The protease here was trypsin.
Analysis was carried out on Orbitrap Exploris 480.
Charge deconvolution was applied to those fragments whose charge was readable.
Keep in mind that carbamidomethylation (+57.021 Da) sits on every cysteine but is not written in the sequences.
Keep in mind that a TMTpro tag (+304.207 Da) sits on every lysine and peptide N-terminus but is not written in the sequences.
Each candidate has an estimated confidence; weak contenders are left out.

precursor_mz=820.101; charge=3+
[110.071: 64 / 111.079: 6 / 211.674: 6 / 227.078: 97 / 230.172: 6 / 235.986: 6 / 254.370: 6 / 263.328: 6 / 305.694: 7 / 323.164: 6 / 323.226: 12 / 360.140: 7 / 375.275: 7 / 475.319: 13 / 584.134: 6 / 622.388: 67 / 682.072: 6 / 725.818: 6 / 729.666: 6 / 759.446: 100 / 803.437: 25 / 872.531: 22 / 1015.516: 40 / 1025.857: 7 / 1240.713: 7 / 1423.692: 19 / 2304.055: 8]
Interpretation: AVFHIVPNM[Oxidation]NPDGSSLGNLR
Match probability: 0.90
Modifications: oxidation on M9
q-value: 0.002
Marked peaks:
  803.44 y8
  1015.52 y10
  475.32 b2
  622.39 b3
  759.45 b4
  872.53 b5
  1423.69 y14-CH4SO
  110.07 immonium H